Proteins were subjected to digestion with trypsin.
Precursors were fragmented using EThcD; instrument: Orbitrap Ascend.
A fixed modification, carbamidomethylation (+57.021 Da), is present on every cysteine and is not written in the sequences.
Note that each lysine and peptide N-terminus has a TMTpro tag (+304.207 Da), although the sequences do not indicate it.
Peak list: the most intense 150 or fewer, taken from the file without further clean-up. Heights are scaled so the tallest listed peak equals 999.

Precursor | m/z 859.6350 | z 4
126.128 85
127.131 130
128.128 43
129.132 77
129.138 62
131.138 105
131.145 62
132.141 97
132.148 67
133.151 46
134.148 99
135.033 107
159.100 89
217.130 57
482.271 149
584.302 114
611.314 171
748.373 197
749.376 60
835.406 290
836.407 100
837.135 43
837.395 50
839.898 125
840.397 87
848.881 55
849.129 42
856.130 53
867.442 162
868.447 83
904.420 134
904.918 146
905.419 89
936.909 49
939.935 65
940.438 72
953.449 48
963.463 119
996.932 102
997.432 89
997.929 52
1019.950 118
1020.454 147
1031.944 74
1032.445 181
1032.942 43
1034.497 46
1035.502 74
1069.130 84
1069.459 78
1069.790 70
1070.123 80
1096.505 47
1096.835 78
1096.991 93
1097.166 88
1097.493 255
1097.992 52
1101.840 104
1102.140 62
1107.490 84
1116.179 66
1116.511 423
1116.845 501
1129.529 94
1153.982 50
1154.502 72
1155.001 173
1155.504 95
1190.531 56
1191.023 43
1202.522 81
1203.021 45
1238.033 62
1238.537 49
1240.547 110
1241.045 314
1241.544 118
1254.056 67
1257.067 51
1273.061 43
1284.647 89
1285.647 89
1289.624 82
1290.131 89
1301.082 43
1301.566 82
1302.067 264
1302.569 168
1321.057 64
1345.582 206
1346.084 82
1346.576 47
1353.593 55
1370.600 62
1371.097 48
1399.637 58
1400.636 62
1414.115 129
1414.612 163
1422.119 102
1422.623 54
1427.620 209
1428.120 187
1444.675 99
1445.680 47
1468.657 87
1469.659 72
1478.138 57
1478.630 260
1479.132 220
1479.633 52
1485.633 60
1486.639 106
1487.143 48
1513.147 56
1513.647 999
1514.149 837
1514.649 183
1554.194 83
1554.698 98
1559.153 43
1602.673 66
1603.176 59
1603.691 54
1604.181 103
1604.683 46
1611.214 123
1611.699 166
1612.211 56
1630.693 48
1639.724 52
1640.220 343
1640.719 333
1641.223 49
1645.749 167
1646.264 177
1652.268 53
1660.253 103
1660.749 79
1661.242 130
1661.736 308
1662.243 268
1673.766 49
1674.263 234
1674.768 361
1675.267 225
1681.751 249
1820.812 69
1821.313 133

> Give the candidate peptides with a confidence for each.
CEHSQALHCHPEACGPDATCVNRPDGR
Match confidence: very high, 99%

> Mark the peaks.
reporter ion 126.13, reporter ion 127.13, reporter ion 128.13, reporter ion 129.13, reporter ion 129.14, reporter ion 131.14, reporter ion 131.15, reporter ion 132.14, reporter ion 132.15, reporter ion 133.15, reporter ion 134.15, z1+ 159.10, z2+H+ 217.13, c1+ 482.27, z5+ 584.30, c2+ 611.31, c3+ 748.37, c3+ iso1 749.38, c4+ 835.41, c4+ iso1 836.41, c11++ 839.90, c11++ iso1 840.40, c12++ 904.42, c12++ iso1 904.92, c12++ iso2 905.42, c13++ 939.94, c13++ iso1 940.44, c5+ 963.46, z18++ 996.93, z18++ iso1 997.43, z18++ iso2 997.93, c14++ 1019.95, c14++ iso1 1020.45, c6+ 1034.50, c16++ 1096.99, c17++ 1154.50, c17++ iso1 1155.00, c17++ iso2 1155.50, c19++ 1240.55, c19++ iso1 1241.05, c19++ iso2 1241.54, c8+ 1284.65, c8+ iso1 1285.65, z23++ 1301.57, z13+H+ 1399.64, z13+H+ iso1 1400.64, c9+ 1444.68, c9+ iso1 1445.68, z26++ 1478.14, c25++ 1611.21, c26++ 1639.72

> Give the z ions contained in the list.
z1, z5, z18, z23 and z26.

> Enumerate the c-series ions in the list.
c1, c2, c3, c4, c5, c6, c8, c9, c11, c12, c13, c14, c16, c17, c19, c25 and c26.

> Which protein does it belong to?
Basement membrane-specific heparan sulfate proteoglycan core protein (HSPG2, P98160), residues 3880 to 3906.

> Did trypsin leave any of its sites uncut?
None.